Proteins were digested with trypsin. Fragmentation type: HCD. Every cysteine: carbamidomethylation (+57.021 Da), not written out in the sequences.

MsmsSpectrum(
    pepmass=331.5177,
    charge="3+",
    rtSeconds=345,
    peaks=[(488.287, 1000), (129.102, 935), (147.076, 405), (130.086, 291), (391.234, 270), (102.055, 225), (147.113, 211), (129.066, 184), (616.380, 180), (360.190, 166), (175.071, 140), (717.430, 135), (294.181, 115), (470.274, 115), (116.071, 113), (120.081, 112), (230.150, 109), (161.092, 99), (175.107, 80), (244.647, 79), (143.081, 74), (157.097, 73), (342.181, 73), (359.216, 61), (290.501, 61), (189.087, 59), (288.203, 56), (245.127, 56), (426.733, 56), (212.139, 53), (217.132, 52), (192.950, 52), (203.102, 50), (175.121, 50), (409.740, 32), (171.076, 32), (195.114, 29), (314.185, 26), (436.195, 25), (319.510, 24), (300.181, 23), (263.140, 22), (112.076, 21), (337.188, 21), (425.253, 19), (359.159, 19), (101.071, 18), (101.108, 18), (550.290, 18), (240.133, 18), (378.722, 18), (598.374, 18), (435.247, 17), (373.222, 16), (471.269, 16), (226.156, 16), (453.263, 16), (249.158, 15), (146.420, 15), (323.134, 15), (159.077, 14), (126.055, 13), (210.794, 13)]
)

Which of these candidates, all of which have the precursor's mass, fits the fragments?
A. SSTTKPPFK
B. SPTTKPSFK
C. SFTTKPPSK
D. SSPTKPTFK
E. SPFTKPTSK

(A)

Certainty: near certain, 99%
Marked peaks:
488.29: y4
129.10: y1-H2O
147.08: a2
130.09: y1-NH3
391.23: y3
147.11: y1
616.38: y5
175.07: b2
717.43: y6
294.18: y2
470.27: y4-H2O
120.08: imm. F
230.15: int. TK
161.09: int. ST-CO
175.11: int. TT-CO
244.65: y4++
342.18: int. PPF
359.22: y6++
189.09: int. ST
245.13: int. PF
212.14: int. TK-H2O
217.13: int. PF-CO
203.10: int. TT
409.74: y7++
171.08: int. ST-H2O
195.11: int. PP
300.18: y5-NH3++
359.16: b4-H2O
101.11: imm. K
373.22: y3-H2O
226.16: int. KP
453.26: y8++